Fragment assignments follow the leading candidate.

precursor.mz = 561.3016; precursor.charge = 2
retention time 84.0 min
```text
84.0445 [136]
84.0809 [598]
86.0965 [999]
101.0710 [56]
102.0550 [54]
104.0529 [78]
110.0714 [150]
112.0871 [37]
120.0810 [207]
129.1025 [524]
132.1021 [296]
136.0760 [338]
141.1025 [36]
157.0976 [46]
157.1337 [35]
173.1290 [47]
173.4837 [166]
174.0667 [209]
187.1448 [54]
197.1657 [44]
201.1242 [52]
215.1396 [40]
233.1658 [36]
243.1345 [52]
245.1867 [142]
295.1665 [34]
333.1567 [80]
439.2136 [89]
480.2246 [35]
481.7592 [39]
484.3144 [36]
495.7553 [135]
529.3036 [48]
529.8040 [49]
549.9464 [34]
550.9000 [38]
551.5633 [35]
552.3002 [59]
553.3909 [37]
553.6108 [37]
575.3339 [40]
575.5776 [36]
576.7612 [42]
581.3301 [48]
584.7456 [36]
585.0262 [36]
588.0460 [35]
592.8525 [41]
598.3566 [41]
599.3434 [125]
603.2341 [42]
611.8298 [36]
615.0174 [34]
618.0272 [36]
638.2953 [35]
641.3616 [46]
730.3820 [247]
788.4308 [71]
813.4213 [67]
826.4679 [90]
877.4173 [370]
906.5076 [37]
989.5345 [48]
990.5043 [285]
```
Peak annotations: 84.04 -> imm E-H2O, 84.08 -> imm K-NH3, 86.10 -> imm L/I, 102.06 -> imm E, 104.05 -> imm M, 132.10 -> y1, 215.14 -> internal LE-CO, 243.13 -> internal LE, 245.19 -> y2, 439.21 -> b7^2, 484.31 -> b4, 495.76 -> b8^2, 529.30 -> p-CH4SO^2, 529.80 -> p-CH4SO^2+i, 552.30 -> p-H2O^2, 581.33 -> b5-H2O, 599.34 -> b5, 638.30 -> y5, 730.38 -> b6, 813.42 -> b7-CH4SO, 877.42 -> b7, 990.50 -> b8
Top candidate: KLLEDMM(+15.99)LL
Confidence: 98%
PTMs: oxidation on M7 | Elemental formula: C49H88N10O15S2 | Monoisotopic mass: 1120.5872 Da | Mass error: +1.3 ppm | Backbone bonds with an ion: 5 of 8 | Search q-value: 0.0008 | Taxon: Homo sapiens | Residues whose order the peaks leave open: K1-E4

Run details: Sample from Homo sapiens. The sample: run type: fraction series; strain: SK-N-MC expressing HLA-A*02:01; material: cells; health: Ewing sarcoma; treatment: interferon gamma; dose: 100 IU/mL; time: 24 h; extract: HLA class I peptides (bb7.2 immunoprecipitation); fraction: 10. The experiment did not involve protease digestion of the sample. Data were collected with HCD fragmentation on Orbitrap Fusion.